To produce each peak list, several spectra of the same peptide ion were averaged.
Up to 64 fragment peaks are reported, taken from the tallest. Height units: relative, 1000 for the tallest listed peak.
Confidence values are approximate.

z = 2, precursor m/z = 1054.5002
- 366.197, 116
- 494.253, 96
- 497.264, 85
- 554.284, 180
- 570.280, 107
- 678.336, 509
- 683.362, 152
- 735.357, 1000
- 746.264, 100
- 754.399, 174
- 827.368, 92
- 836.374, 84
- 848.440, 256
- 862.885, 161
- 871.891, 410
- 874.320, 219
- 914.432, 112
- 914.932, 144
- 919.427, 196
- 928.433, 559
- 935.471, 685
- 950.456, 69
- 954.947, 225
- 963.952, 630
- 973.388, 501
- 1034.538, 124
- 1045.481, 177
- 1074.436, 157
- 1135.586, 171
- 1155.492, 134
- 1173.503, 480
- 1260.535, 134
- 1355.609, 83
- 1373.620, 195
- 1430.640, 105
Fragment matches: 366.197 [y3], 494.253 [y5], 497.264 [internal-PSGALA], 678.336 [y7], 735.357 [y8], 746.264 [b7], 827.368 [b18-H2O++], 836.374 [b18++], 848.440 [y9], 862.885 [b19-H2O++], 871.891 [b19++], 874.320 [b9], 919.427 [b20-H2O++], 928.433 [b20++], 935.471 [y10], 954.947 [b21-H2O++], 963.952 [b21++], 973.388 [b10], 1034.538 [y11], 1045.481 [parent-H2O++], 1074.436 [b11], 1135.586 [y12], 1155.492 [b12-H2O], 1173.503 [b12], 1260.535 [b13], 1355.609 [b14-H2O], 1373.620 [b14], 1430.640 [b15]
Likeliest peptide: GFSDSHDGAVTVSLGPSGALAY - 99%
Modifications: none; Theoretical neutral mass: 2106.9858 Da; Explained intensity: 89%

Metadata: The sample was sourced from Zea mays. Peptides were fragmented with CID.